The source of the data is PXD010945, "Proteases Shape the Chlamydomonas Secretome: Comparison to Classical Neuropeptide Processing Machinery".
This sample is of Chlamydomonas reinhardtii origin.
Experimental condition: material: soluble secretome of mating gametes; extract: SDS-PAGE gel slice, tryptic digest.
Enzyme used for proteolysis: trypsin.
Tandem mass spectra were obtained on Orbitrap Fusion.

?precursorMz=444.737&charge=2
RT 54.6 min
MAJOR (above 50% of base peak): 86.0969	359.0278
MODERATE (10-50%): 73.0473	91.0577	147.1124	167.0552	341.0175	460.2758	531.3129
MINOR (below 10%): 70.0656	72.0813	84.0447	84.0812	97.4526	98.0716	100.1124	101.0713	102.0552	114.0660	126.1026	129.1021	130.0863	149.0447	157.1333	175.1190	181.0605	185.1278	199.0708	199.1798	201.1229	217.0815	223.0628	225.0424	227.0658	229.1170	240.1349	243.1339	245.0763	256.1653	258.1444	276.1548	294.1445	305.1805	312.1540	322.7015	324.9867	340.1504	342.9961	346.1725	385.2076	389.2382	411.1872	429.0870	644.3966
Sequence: EDLAALEK
Estimated confidence: very high, 99%
Monoisotopic mass: 887.4600 Da | Intensity explained: 44% | Bonds covered: 6 of 7 | Order not shown by the fragments: E1-D2
Marked peaks:
  147.11 y1
  276.15 y2
  389.24 y3
  460.28 y4
  531.31 y5
  644.40 y6
  322.70 y6^2
  245.08 b2
  129.10 y1-H2O
  130.09 y1-NH3
  258.14 y2-H2O
  227.07 b2-H2O
  340.15 b3-H2O
  411.19 b4-H2O
  102.06 a1
  217.08 a2
  256.17 int. LAA
  385.21 int. AALE
  84.04 imm E-H2O
  84.08 imm K-NH3
  86.10 imm L/I